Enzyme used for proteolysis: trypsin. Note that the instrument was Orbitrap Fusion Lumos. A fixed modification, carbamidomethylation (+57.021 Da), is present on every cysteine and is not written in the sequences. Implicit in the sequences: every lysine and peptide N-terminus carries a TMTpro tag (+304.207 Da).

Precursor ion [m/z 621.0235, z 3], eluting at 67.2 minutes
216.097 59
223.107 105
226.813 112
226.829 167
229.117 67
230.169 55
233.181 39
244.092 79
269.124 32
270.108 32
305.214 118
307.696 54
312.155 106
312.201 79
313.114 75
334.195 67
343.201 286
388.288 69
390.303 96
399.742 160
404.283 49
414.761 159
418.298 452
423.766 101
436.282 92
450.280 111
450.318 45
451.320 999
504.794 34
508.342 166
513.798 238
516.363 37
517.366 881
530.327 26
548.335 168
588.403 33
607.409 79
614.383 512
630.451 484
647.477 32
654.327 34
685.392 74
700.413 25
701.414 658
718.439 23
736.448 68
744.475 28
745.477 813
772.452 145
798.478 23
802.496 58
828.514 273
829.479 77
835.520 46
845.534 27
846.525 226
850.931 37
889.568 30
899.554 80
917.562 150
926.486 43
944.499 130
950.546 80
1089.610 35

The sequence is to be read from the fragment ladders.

With a charge of 3+, the precursor at m/z 621.0235 amounts to 1860.049 Da as a neutral molecule.

Beginning at water plus a proton (19.018), read the y ions from the C-terminus:
y1 451.320: +432.302 = K(+304.21)
y2 614.383: +163.063 = Y
y3 701.414: +87.031 = S
y4 772.452: +71.038 = A
y5 829.479: +57.027 = G
y6 944.499: +115.020 = a gap consistent with D
Remaining mass between the last y ion and MH+: 916.56 = a gap (residues unknown)

We read the b series from the N-terminus, starting from a proton (1.007):
b1 418.298: +417.291 = L/I with the terminal +304.21
b2 517.366: +99.068 = V
b3 630.451: +113.085 = L/I
b4 745.477: +115.026 = D
b5 846.525: +101.048 = T
b6 917.562: +71.037 = A
b8 1089.610: +172.048 = a mass that would fit D + G

The steps fix LVLDTA[gap 115.020]GASYK, where a mass stands for residues that they leave open. I and L are not distinguished.

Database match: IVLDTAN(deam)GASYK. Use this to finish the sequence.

115.020 Da is N(deam), whose residues add up to 115.027.
Peptide mass: 1860.049 Da (calculated).

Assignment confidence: 0.99
Peaks accounted for:
451.320: y1
517.366: b2
745.477: b4
701.414: y3
614.383: y2
630.451: b3
418.298: b1
828.514: b5-18
846.525: b5
917.562: b6
772.452: y4
944.499: y6
305.214: whole tag
390.303: a1
899.554: b6-18
244.092: int(AN(deam)G)
829.479: y5
229.117: int(LD)
216.097: int(GAS)
307.696: y2^2
926.486: y6-18
1089.610: b8
889.568: a6